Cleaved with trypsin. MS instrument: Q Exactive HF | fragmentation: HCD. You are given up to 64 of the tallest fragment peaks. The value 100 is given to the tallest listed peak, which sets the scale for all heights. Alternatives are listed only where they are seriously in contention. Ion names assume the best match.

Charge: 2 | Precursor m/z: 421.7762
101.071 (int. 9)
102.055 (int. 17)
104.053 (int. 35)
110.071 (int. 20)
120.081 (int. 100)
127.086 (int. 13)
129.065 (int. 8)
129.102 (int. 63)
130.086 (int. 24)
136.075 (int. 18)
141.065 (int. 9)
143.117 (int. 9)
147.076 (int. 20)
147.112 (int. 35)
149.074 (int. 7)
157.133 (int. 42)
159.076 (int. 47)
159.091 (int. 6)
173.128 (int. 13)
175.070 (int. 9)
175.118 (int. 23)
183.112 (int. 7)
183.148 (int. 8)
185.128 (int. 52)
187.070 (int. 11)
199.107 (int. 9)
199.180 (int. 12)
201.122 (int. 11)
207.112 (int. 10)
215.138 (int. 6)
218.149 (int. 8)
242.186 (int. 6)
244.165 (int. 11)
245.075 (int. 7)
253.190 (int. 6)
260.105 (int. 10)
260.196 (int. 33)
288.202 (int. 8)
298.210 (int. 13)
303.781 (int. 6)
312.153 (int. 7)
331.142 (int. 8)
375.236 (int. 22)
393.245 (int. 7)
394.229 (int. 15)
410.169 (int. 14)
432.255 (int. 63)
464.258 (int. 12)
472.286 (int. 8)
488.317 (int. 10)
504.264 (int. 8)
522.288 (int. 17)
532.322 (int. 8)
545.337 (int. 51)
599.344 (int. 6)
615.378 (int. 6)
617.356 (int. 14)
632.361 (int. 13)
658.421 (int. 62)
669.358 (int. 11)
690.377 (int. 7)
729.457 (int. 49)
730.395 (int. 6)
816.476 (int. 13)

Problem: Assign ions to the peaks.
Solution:
157.133: a2
175.118: y1
185.128: b2
288.202: y2
298.210: b3
375.236: y3
432.255: y4
545.337: y5
658.421: y6
729.457: y7

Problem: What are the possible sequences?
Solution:
1. IALLGSIR | 99%